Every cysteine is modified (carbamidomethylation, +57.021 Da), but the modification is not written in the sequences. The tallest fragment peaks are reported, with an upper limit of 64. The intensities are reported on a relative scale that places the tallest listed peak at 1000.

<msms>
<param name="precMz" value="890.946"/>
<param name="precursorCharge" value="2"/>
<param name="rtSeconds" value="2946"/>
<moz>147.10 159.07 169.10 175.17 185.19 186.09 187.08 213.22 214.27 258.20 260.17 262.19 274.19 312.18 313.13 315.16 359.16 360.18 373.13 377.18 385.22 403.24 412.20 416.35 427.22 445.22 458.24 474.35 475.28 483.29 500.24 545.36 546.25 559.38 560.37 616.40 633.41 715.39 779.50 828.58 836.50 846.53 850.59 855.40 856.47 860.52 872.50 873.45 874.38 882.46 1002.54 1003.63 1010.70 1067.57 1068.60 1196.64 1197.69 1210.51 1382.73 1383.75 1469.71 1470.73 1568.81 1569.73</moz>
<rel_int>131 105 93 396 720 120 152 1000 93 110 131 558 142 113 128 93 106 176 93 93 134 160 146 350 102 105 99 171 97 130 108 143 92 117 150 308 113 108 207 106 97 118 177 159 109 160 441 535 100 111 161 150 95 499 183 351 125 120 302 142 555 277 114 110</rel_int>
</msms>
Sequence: LVVSGEEGCAYAEGVLK
Probability correct: 99%
PTMs: only the fixed ones; Chemical formula: C77H125N19O27S; Share of listed intensity explained: 49%; Backbone bonds with an ion: 13 of 16; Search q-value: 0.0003; Protein match: Uncharacterized protein (Tb09.160.0470, Q38FZ3); Residues: 325-341; Protein's organism: Trypanosoma brucei; Measured neutral mass: 1779.877 Da; Order not fixed by the main ion series: L1-V2, G5-E6, G14-V15
Peak annotations: 213.22 = b2, 185.19 = a2, 1469.71 = y14, 1067.57 = y10, 1196.64 = y11, 416.35 = y4, 616.40 = y6, 1382.73 = y13, 1470.73 = y14 isotope, 779.50 = y7, 1068.60 = y10 isotope, 850.59 = y8, 1002.54 = b10, 545.36 = y5, 1383.75 = y13 isotope, 260.17 = y2, 147.10 = y1, 1197.69 = y11 isotope, 1568.81 = y15, 312.18 = b3, 1569.73 = y15 isotope, 1010.70 = y9

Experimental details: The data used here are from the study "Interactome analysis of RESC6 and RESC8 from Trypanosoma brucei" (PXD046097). Taxon: Trypanosoma brucei. The sample: strain: procyclic form 29-13; material: mitochondrial extract; extract: streptavidin pulldown of biotinylated proteins; genotype: RESC6-TurboID, RESC14 RNAi. Proteins were subjected to digestion with trypsin. Spectra were acquired by HCD fragmentation; the instrument was Orbitrap Fusion Lumos. Fragment masses are of low resolution, good to about 0.5 m/z.